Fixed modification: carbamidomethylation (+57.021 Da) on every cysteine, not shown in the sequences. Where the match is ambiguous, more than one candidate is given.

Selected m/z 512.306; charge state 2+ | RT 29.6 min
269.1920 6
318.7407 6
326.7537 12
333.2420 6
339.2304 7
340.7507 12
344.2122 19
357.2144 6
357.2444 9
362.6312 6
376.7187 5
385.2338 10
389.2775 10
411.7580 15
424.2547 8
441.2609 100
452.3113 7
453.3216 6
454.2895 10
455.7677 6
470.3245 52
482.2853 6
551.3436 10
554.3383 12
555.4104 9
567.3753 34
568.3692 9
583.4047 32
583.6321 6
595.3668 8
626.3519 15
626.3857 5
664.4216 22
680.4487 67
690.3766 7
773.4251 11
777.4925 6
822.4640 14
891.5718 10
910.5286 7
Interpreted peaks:
910.5286 → y8
777.4925 → b7
455.7677 → y8(2+)
357.2144 → b3
Peptide call: IDKLLPPID (confident)
Matched intensity: 4% | Bonds covered: 3 of 8 | Organism: Homo sapiens | Measured neutral mass: 1022.597 Da

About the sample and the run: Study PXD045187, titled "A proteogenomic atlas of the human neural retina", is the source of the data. The specimen is from Homo sapiens. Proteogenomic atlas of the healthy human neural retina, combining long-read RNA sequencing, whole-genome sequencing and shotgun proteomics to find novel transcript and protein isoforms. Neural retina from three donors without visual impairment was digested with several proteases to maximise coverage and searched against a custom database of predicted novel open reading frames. Recorded for this sample: material: neural retina; clinical group: healthy (no visual impairment). Digest: chymotrypsin. The experiment used timsTOF Pro 2 as its mass spectrometer.